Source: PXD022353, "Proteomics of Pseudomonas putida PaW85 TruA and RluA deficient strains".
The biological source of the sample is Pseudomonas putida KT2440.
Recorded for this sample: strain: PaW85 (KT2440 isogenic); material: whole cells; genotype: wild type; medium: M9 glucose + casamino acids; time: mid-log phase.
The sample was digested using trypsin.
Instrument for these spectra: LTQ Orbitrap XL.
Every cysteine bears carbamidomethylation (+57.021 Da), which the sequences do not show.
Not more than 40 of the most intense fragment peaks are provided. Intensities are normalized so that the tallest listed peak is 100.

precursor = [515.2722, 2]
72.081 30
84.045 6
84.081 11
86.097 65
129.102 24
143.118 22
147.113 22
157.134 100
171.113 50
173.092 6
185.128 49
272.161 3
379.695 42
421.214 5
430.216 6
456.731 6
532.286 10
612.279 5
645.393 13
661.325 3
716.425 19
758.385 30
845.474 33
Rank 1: VATPEWQAK
Estimated confidence: very strong
Elemental formula: C47H72N12O14 | Precursor mass error: +0.7 ppm | Taxon: Pseudomonas putida | Measured neutral mass: 1028.530 Da
Marked peaks: imm. V = 72.081; imm. E-H2O = 84.045; imm. K-NH3 = 84.081; y1-H2O = 129.102; a2 = 143.118; y1 = 147.113; b2 = 171.113; AT internal = 173.092; b3 = 272.161; y6++ = 379.695; y7-H2O++ = 421.214; y7++ = 430.216; y8-H2O++ = 456.731; y4 = 532.286; PEWQA internal = 612.279; y5 = 661.325; y6 = 758.385